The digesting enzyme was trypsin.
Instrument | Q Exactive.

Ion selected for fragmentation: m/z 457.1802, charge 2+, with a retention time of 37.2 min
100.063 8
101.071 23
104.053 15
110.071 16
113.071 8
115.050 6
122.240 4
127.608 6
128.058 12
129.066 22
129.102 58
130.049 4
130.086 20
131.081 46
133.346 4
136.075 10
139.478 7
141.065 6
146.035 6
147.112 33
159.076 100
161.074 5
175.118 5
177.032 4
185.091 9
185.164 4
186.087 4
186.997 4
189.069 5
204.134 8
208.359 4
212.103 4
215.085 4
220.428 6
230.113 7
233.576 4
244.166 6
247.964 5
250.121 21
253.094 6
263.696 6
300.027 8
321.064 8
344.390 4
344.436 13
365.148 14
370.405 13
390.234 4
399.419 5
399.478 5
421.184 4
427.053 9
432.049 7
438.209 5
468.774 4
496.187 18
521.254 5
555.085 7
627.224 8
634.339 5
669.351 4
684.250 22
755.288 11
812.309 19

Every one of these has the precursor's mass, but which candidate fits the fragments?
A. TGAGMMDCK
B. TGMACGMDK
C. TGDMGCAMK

Best fit: A

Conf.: strong
Assigned peaks:
y1: 147.112
y2: 250.121
y3: 365.148
y4: 496.187
y5: 627.224
y6: 684.250
y7: 755.288
y8: 812.309
b2: 159.076
b3: 230.113
y1-H2O: 129.102
y1-NH3: 130.086
b2-H2O: 141.065
b3-H2O: 212.103
a2: 131.081
internal GA-CO: 101.071
internal GA: 129.066
internal GM-CO: 161.074
internal GAG: 186.087
internal GM: 189.069
imm(M): 104.053